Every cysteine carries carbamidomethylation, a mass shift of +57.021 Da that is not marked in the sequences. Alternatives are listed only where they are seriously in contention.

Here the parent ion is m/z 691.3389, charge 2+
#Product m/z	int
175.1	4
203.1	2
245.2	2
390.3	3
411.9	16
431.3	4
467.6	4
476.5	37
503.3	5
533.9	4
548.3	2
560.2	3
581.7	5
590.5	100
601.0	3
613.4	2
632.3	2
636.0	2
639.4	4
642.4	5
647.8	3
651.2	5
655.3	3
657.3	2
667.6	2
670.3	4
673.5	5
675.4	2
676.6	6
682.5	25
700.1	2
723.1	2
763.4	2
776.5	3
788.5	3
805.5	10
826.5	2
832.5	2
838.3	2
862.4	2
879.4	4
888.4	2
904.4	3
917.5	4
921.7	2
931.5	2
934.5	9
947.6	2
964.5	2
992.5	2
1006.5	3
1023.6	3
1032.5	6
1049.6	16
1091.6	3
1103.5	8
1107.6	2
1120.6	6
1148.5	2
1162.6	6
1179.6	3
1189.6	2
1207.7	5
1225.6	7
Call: SDLDEYRLQSR - 99%
Mods: none | Mass error: -0.1 ppm | Intensity explained: 69% | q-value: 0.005 | Observed mass: 1380.663 Da
Ions assigned:
ion	m/z
y2-NH3	245.2
y3	390.3
y6^2	411.9
b4	431.3
y7^2	476.5
y4	503.3
y8^2	533.9
b5	560.2
y9^2	590.5
y5-NH3	642.4
prec-H2O^2	682.5
y6-NH3	805.5
b7-NH3	862.4
b7	879.4
y7-NH3	934.5
b8	992.5
y8-NH3	1049.6
b9-NH3	1103.5
b9	1120.6
y9-NH3	1162.6
b10-H2O	1189.6
b10	1207.7

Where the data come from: Sample conditions: run type: fraction series; organism: Candidatus Nanohaloarchaeum antarcticus with Halorubrum lacusprofundi (enrichment co-culture); material: cells (whole cell protein extract); extract: SDS-PAGE gel slice, in-gel trypsin digest; fraction: gel slice 95-175 kDa. The sample was digested using trypsin. Run on Orbitrap Fusion Lumos. Fragment tolerance: 0.5 m/z.